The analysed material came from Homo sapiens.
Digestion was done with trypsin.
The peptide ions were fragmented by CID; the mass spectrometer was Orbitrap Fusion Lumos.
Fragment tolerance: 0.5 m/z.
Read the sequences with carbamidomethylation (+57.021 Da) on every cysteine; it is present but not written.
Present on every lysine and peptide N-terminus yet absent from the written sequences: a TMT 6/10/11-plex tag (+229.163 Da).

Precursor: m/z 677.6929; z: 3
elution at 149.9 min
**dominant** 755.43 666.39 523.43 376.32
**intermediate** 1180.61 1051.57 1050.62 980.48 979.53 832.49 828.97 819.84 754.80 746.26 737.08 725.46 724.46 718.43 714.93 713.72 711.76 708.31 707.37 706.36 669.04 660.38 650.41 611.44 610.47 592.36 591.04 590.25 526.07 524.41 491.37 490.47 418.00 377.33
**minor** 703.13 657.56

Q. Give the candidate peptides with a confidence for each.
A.
1) DM(ox)ILNFAEQNSFK (very strong, 99%)

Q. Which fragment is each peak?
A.
| m/z | ion |
|---|---|
| 376.32 | y1 |
| 377.33 | y1 isotope |
| 490.47 | b6 2+ |
| 523.43 | y2 |
| 524.41 | y2 isotope |
| 526.07 | b7 2+ |
| 590.25 | b8 2+ |
| 592.36 | y3-H2O |
| 610.47 | y3 |
| 611.44 | y3 isotope |
| 657.56 | y9 2+ |
| 706.36 | y4-H2O |
| 711.76 | b10 2+ |
| 718.43 | b4 |
| 724.46 | y4 |
| 725.46 | y4 isotope |
| 754.80 | b11 2+ |
| 832.49 | b5 |
| 979.53 | b6 |
| 1050.62 | b7 |

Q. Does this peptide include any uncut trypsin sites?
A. No, none.

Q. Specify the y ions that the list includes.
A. y1, y2, y3, y4 and y9.

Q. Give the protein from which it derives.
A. 6-phosphofructo-2-kinase/fructose-2,6-bisphosphatase 2 (PFKFB2, O60825), residues 138 to 150.

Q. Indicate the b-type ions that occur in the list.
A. b4, b5, b6, b7, b8, b10 and b11.